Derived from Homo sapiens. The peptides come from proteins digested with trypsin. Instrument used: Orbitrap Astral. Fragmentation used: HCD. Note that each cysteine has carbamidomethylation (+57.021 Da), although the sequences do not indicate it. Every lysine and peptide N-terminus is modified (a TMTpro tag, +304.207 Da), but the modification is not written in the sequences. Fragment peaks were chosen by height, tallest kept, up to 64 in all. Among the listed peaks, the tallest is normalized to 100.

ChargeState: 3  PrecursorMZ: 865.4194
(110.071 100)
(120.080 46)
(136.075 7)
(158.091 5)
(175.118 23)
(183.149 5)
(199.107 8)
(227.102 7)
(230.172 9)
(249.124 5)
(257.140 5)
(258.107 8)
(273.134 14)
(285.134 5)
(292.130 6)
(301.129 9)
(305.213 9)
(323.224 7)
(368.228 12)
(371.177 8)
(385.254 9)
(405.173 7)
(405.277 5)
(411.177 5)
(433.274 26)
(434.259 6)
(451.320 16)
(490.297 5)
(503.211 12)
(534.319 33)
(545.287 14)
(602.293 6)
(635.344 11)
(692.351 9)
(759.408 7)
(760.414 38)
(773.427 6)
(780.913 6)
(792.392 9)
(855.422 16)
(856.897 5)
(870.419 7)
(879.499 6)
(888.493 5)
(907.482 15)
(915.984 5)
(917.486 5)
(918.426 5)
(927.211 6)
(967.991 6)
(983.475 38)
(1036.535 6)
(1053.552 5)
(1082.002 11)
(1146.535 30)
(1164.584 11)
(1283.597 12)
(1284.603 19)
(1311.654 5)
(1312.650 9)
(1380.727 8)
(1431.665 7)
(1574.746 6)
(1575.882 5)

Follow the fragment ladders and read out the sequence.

The precursor ion (m/z 865.4194, charge 3+) has a neutral mass of 2593.236 Da.

The y series goes from the C-terminus, and its starting value is water plus a proton (19.018):
y1 175.118: +156.100 = R
y3 385.254: +210.136 = a mass that would fit L/I + P
y4 545.287: +160.033 = C(+57.02)
y5 692.351: +147.064 = F
y6 855.422: +163.071 = Y
y7 983.475: +128.053 = Q
y8 1146.535: +163.060 = Y
y9 1283.597: +137.062 = H
Remainder from the last y ion to MH+: 1310.65 = a gap, not read here

b ladder, read from the N-terminal end, beginning with a proton (1.007):
b1 433.274: +432.267 = Q with the terminal +304.21
b2 534.319: +101.045 = T
b4 760.414: +226.095 = a mass that would fit E + P
b5 907.482: +147.068 = F
b6 1036.535: +129.053 = E
b7 1164.584: +128.049 = Q
b8 1311.654: +147.070 = F

What the steps support is QT<226.095>FEQFHYQYFC<210.136>R; they leave the rest open.

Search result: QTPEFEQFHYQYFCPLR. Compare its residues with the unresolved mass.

226.095 = PE (calculated 226.095)
210.136 = PL (calculated 210.137)
Whole peptide: calculated 2593.238 Da, measured 2593.236.

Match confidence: 99%
Fragment assignments: 110.071 = imm(H) | 120.080 = imm(F) | 136.075 = imm(Y) | 158.091 = y1-NH3+ | 175.118 = y1+ | 199.107 = int TP | 227.102 = int PE | 257.140 = int FH-CO | 258.107 = int EQ | 273.134 = int HY-CO | 285.134 = int FH | 292.130 = int YQ | 301.129 = int HY | 305.213 = whole tag | 368.228 = y3-NH3+ | 371.177 = int CPL | 385.254 = y3+ | 405.173 = int FEQ | 405.277 = a1+ | 433.274 = b1+ | 503.211 = int PEFE | 534.319 = b2+ | 545.287 = y4+ | 692.351 = y5+ | 760.414 = b4+ | 855.422 = y6+ | 870.419 = b11++ | 907.482 = b5+ | 983.475 = y7+ | 1036.535 = b6+ | 1146.535 = y8+ | 1164.584 = b7+ | 1283.597 = y9+ | 1284.603 = y9+ isotope | 1311.654 = b8+